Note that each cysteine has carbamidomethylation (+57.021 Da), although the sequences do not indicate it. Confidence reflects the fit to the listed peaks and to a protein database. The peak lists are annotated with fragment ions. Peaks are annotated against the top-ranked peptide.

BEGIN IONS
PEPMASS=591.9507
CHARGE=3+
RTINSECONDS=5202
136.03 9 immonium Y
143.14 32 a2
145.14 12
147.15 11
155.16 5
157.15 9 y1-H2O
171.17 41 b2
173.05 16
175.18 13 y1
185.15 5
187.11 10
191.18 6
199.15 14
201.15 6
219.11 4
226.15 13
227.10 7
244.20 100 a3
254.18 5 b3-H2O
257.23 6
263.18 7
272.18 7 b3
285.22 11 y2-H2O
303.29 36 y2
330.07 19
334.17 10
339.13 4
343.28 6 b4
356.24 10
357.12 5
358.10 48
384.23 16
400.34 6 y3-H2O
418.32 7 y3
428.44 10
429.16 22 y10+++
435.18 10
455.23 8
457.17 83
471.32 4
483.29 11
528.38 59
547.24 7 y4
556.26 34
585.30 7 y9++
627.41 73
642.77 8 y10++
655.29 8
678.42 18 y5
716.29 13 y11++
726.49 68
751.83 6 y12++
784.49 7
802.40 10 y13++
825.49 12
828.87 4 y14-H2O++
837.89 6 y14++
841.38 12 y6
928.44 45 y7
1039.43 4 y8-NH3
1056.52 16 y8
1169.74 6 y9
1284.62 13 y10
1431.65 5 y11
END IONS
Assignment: VATAFDLQSYMEDKR 0.99
Precursor error: -5.7 ppm | Matched intensity: 44% | Bonds covered: 14 of 14 | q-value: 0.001 | Protein match: Geranylgeranyl diphosphate synthase (AB1Y20_020703, A0AB34JU98) | Location: 35-49

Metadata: The sample originates from Prymnesium parvum. Experimental condition: strain: 12B1; material: lyophilized cell pellet; extract: tryptic peptides (urea/SDS lysate). Proteolysis was carried out with trypsin. Peptides were fragmented with HCD and the spectra were recorded on Orbitrap Fusion. Expect fragment mass errors of up to 0.5 m/z.